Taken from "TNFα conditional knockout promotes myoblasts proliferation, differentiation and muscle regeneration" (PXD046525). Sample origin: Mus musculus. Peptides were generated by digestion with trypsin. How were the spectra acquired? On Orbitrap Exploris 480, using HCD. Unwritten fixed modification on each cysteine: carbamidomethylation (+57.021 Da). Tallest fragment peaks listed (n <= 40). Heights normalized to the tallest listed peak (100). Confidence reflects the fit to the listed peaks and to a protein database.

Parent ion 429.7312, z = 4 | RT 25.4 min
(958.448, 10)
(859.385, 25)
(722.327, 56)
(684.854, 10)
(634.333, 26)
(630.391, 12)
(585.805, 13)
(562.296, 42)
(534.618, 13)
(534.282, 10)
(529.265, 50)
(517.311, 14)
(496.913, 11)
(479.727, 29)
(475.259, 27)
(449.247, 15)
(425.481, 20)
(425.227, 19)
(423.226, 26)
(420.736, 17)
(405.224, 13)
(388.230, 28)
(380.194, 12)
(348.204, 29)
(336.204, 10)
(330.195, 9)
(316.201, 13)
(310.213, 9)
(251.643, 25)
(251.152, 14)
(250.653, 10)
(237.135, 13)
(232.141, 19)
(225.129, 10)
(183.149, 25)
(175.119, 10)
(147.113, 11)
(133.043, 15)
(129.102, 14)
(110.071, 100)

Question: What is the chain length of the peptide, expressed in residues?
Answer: The peptide is 16 residues long.

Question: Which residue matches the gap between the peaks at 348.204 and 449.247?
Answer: Measured gap 101.043 versus residue mass 101.048: a match to threonine (T).

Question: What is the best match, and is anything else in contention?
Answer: PLHTPIVVHCSSGVGR, 0.99

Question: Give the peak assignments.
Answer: imm(H) = 110.071 | imm(C(cam)) = 133.043 | y1 = 175.119 | a2 = 183.149 | b4²⁺ = 225.129 | y2 = 232.141 | int(VH) = 237.135 | int(LH) = 251.152 | int(PIV) = 310.213 | b6²⁺ = 330.195 | int(VVH) = 336.204 | b3 = 348.204 | y4 = 388.230 | y12³⁺ = 423.226 | p-H2O⁴⁺ = 425.227 | p-NH3⁴⁺ = 425.481 | b4 = 449.247 | y5 = 475.259 | y9²⁺ = 479.727 | y10²⁺ = 529.265 | y6 = 562.296 | y11²⁺ = 585.805 | y12²⁺ = 634.333 | y13²⁺ = 684.854 | y7 = 722.327 | y8 = 859.385 | y9 = 958.448

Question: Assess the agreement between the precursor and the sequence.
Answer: The theoretical m/z is 429.7307, which gives an error of +1.2 ppm.

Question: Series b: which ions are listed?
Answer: b3, b4 and b6.

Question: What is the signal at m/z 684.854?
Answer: The signal at m/z 684.854 is annotated y13²⁺: the last 13 residues (TPIVVHCSSGVGR), charge 2+.